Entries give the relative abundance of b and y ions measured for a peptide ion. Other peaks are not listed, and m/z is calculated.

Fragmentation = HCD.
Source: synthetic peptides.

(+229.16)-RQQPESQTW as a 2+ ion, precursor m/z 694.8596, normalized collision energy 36
205.097 60 y1
306.145 60 y2
370.224 11 b4++
386.271 24 b1
434.203 1 y3
434.746 76 b5++
478.262 43 b6++
514.330 25 b2
542.291 100 b7++
592.815 43 b8++
642.388 51 b3
739.441 2 b4
747.331 16 y6
868.484 29 b5
955.516 25 b6
1083.574 25 b7
1184.622 6 b8

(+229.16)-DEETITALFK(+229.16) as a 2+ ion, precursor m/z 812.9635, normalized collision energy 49
345.197 100 b1
376.276 35 y1
474.240 66 b2
523.344 22 y2
603.282 98 b3
636.428 8 y3
704.330 75 b4
707.465 6 y4
808.513 4 y5
817.414 23 b5
918.462 16 b6
989.499 5 b7

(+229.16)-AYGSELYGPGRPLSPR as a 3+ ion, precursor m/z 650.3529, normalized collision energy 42
175.119 35 y1
272.172 21 y2
285.174 2 y5++
301.207 34 b1
359.204 11 y3
440.262 6 y8++
464.271 18 b2
468.772 7 y9++
472.288 4 y4
521.292 19 b3
550.304 4 y10++
569.341 65 y5
606.846 14 y11++
608.324 34 b4
671.367 2 y12++
690.859 9 b11++
714.883 2 y13++
737.367 100 b5
739.385 4 b12++
743.394 7 y14++
795.927 2 b13++
824.926 11 y15++
839.444 3 b14++
850.451 32 b6
879.516 2 y8
887.970 4 b15++
936.537 3 y9
1013.514 7 b7
1070.536 4 b8
1099.601 2 y10
1224.610 1 b10

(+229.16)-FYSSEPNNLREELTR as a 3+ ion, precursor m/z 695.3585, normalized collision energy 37
175.119 49 y1
276.167 6 y2
377.239 24 b1
389.251 18 y3
402.222 2 y6++
458.764 5 y7++
515.786 4 y8++
518.293 13 y4
540.302 14 b2
572.807 1 y9++
621.333 100 y10++
627.334 15 b3
647.336 18 y5
685.855 3 y11++
714.366 25 b4
719.370 5 b10++
729.371 5 y12++
772.887 12 y13++
783.891 5 b11++
803.437 1 y6
843.409 60 b5
848.412 24 b12++
854.418 27 y14++
904.954 9 b13++
940.461 2 b6
955.478 16 b14++
1054.504 4 b7
1168.547 2 b8
1241.660 2 y10

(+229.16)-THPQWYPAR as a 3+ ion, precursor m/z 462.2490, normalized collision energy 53
172.108 2 y3++
175.119 81 y1
234.642 4 b2++
246.156 9 y2
331.218 100 b1
343.209 35 y3
347.198 2 b4++
468.277 33 b2
506.272 10 y4
692.352 5 y5
820.410 1 y6

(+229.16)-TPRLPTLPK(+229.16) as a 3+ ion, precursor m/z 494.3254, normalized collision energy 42
237.168 10 y2++
292.690 33 b3++
331.218 27 b1
349.232 1 b4++
376.276 38 y1
448.282 8 b6++
473.328 100 y2
504.824 3 b7++
553.350 2 b8++
575.879 9 y8++
584.372 3 b3
586.413 7 y3
687.460 5 y4
697.456 3 b4
784.513 11 y5
895.556 3 b6
897.597 2 y6
1008.640 3 b7

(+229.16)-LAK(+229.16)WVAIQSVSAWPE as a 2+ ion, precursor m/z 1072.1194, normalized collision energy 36
148.060 1 y1
245.113 99 y2
343.254 8 b1
414.291 6 b2
431.193 12 y3
620.913 56 b7++
684.942 90 b8++
728.458 100 b9++
771.549 15 b3
777.992 30 b10++
821.508 63 b11++
857.027 11 b12++
950.066 1 b13++
957.629 12 b4
1056.697 17 b5
1127.734 17 b6
1240.818 12 b7
1368.877 6 b8
1455.909 3 b9
1642.009 2 b11
1713.046 1 b12